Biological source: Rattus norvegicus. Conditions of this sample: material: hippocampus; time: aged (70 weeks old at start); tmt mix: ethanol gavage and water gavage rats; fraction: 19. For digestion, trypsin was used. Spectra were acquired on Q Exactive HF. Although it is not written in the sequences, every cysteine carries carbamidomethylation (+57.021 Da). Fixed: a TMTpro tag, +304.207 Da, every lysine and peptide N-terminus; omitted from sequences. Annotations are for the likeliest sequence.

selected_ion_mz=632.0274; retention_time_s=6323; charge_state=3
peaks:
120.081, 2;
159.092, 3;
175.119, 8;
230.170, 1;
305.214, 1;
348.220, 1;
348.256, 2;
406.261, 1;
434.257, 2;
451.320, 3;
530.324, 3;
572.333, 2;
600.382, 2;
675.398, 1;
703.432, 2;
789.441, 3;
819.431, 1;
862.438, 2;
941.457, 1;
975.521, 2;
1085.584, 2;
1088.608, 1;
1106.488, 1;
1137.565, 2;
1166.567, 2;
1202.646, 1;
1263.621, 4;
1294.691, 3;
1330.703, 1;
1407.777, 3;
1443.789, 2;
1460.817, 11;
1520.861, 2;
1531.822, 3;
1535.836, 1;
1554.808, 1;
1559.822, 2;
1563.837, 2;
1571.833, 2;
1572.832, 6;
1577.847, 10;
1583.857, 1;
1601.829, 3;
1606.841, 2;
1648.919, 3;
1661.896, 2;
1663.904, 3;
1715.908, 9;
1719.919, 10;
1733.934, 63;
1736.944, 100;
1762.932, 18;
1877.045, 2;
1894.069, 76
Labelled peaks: {"y1 +R": 175.119, "y5": 600.382, "y12": 1460.817, "b1 +E": 434.257, "b3 +LQ": 675.398, "b4 +N": 789.441, "b8": 1294.691, "b9 +L": 1407.777, "b10 +L": 1520.861, "b11 +Q": 1648.919, "y7-NH3": 862.438, "y8-NH3": 975.521, "y9-NH3": 1088.608, "y10-NH3": 1202.646, "y11-NH3": 1330.703, "y12-NH3": 1443.789, "a1": 406.261, "prec": 1894.069, "whole tag": 305.214}
Top hit: ELQNLIQELLQAR and a sodium ion in place of a proton (+21.982 Da), position not fixed by the fragments, low
Measured neutral mass: 1893.060 Da